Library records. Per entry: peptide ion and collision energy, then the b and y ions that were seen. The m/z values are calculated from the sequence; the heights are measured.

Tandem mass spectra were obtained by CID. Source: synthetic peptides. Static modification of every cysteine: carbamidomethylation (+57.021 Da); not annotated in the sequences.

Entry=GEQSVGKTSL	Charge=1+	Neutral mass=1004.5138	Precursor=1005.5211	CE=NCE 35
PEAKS
[787.394,9999] [b8];[505.298,4899] [y5];[874.427,3701] [b9];[686.347,2500] [b7];[558.252,1600] [b6];[604.366,1100] [y6];
[691.398,1100] [y7];[448.277,1000] [y4];[501.230,1000] [b5];[315.130,900] [b3];[819.457,800] [y8];[402.162,700] [b4];
[948.500,200] [y9]
END

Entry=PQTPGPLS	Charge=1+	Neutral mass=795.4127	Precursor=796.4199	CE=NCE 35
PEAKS
[470.261,9999] [y5];[571.309,3000] [y6];[691.377,1999] [b7];[316.187,600] [y3];[373.208,300] [y4];[481.241,200] [b5];
[327.166,100] [b3]
END

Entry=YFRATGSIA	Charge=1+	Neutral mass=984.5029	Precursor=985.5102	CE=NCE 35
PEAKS
[896.462,9999] [b8];[467.240,4084] [b3];[783.378,3942] [b7];[675.378,2817] [y7];[696.346,2113] [b6];[538.277,1409] [b4];
[822.447,1267] [y8];[639.325,845] [b5];[519.277,423] [y6]
END

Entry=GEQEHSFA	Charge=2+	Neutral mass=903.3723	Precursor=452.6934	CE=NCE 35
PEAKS
[444.173,9999] [b4];[408.170,5800] [b7²⁺];[815.332,2600] [b7];[718.315,1800] [y6];[359.661,1700] [y6²⁺];[187.071,1100] [b2];
[590.257,600] [y5];[668.263,500] [b6];[237.123,300] [y2];[315.130,300] [b3];[424.183,300] [y7²⁺];[461.214,300] [y4];
[324.155,200] [y3];[334.635,200] [b6²⁺];[581.231,200] [b5]
END

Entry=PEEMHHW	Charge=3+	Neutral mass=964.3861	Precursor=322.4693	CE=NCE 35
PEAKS
[381.155,9999] [b6²⁺];[305.631,6401] [y4²⁺];[356.145,3701] [b3];[205.097,3501] [y1];[434.674,2700] [y6²⁺];[624.245,2199] [b5];
[227.103,1600] [b2];[479.215,1400] [y3];[342.156,1100] [y2];[312.626,800] [b5²⁺];[240.111,600] [y3²⁺];[370.153,400] [y5²⁺];
[487.186,300] [b4];[610.255,300] [y4]
END

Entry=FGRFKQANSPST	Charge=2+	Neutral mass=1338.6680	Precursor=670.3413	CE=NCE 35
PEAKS
[610.812,9999] [b11²⁺];[1036.532,8593] [b9];[949.500,7607] [b8];[636.362,6762] [b5];[304.150,6620] [y3];[764.420,4648] [b6];
[567.296,4226] [b10²⁺];[835.457,3381] [b7];[596.807,3098] [y11²⁺];[518.770,2534] [b9²⁺];[391.182,2394] [y4];[361.198,1971] [b3];
[568.296,1549] [y10²⁺];[576.262,1549] [y6];[508.267,1267] [b4];[505.225,1127] [y5];[704.321,1127] [y7];[979.484,1127] [y9];
[382.714,845] [b6²⁺];[475.254,845] [b8²⁺];[832.416,845] [y8];[207.098,282] [y2];[418.232,282] [b7²⁺];[490.246,141] [y9²⁺]
END

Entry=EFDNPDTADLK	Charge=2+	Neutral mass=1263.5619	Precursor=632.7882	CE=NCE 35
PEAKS
[759.388,9999] [y7];[375.224,1400] [y3];[988.458,1400] [y9];[260.197,900] [y2];[446.261,900] [y4];[873.431,900] [y8];
[547.309,800] [y5];[662.336,600] [y6];[437.219,500] [y8²⁺];[506.188,500] [b4];[1005.380,400] [b9];[380.198,300] [y7²⁺];
[494.733,300] [y9²⁺];[277.118,200] [b2];[568.267,200] [y10²⁺];[603.241,200] [b5];[1118.464,200] [b10];[890.353,100] [b8]
END

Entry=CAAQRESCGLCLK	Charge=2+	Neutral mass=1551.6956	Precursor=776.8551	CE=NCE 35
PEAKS
[1133.483,9999] [b10];[661.321,4460] [y11²⁺];[420.228,4306] [y3];[1293.513,4306] [b11];[716.314,3691] [b6];[590.333,3076] [y5];
[1406.597,3076] [b12];[647.260,2768] [b11²⁺];[837.396,2307] [y7];[1020.399,2307] [b9];[803.346,2153] [b7];[703.802,1999] [b12²⁺];
[750.364,1999] [y6];[963.377,1999] [b8];[567.245,1692] [b10²⁺];[510.703,1538] [b9²⁺];[696.840,1538] [y12²⁺];[966.438,1538] [y8];
[587.272,1384] [b5];[533.312,1230] [y4];[303.112,1077] [b3];[1122.539,1077] [y9];[260.197,923] [y2];[402.177,615] [b7²⁺];
[625.803,615] [y10²⁺];[431.171,461] [b4];[1250.598,461] [y10];[1321.635,461] [y11];[482.192,308] [b8²⁺];[483.723,308] [y8²⁺];
[561.773,308] [y9²⁺];[232.075,154] [b2];[358.661,154] [b6²⁺];[419.202,154] [y7²⁺]
END

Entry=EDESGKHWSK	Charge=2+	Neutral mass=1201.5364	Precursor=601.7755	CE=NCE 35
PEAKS
[557.283,9999] [y4];[537.254,6620] [y9²⁺];[479.741,6196] [y8²⁺];[829.432,4226] [y7];[1056.438,2534] [b9];[528.723,2394] [b9²⁺];
[742.399,2394] [y6];[420.224,1971] [y3];[485.207,1691] [b8²⁺];[234.145,1549] [y2];[969.406,1409] [b8];[343.193,704] [y5²⁺];
[783.327,704] [b7];[245.077,563] [b2];[646.268,423] [b6];[374.119,282] [b3];[518.173,282] [b5];[685.378,282] [y5];
[371.703,141] [y6²⁺]
END

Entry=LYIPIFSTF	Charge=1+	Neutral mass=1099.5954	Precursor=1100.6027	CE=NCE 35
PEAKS
[711.371,9999] [y6];[935.524,2199] [b8];[747.444,2099] [b6];[824.455,1700] [y7];[834.476,1000] [b7];[600.376,700] [b5];
[487.292,400] [b4];[501.234,300] [y4]
END

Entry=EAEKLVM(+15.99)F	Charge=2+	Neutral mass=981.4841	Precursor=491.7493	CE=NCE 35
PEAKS
[313.122,9999] [y2];[653.369,3635] [y5];[166.086,2929] [y1];[409.210,2827] [b7²⁺];[412.190,1111] [y3];[817.412,1111] [b7];
[670.377,909] [b6];[525.274,707] [y4];[327.188,404] [y5²⁺];[782.412,404] [y6];[391.709,303] [y6²⁺];[201.087,202] [b2];
[427.228,202] [y7²⁺];[458.225,101] [b4];[571.309,101] [b5]
END

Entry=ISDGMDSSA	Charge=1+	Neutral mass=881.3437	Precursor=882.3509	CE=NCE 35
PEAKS
[619.239,9999] [b6];[793.303,9999] [b8];[682.235,7382] [y7];[706.271,7021] [b7];[769.267,2856] [y8];[504.212,2739] [b5];
[379.146,1666] [y4];[567.208,1310] [y6];[510.186,1071] [y5];[373.172,952] [b4];[316.150,357] [b3]
END